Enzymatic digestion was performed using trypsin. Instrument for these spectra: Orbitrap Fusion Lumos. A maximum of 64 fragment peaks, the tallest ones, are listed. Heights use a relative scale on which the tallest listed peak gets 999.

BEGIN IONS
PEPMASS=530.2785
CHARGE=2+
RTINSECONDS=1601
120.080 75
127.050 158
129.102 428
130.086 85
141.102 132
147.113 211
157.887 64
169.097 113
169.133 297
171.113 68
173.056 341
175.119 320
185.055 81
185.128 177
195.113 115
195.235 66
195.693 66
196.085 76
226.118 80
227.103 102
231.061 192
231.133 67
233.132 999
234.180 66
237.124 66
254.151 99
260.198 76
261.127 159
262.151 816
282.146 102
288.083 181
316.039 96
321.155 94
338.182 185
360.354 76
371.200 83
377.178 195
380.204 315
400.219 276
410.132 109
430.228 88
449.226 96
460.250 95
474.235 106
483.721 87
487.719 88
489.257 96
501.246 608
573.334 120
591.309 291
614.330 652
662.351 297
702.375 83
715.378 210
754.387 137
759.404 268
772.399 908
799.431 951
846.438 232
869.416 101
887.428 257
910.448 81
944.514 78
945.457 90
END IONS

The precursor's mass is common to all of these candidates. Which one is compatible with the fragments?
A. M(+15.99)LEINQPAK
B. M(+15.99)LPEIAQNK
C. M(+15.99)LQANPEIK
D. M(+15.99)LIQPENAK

It's B: M(+15.99)LPEIAQNK. Looking at matched b and y ions, we get 4 for A, 7 for B, 5 for C and 4 for D.

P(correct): 0.99
Peak assignments:
- 129.102: y1-H2O
- 130.086: y1-NH3
- 147.113: y1
- 233.132: a2
- 261.127: b2
- 400.219: y7^2
- 460.250: y4
- 573.334: y5
- 702.375: y6
- 799.431: y7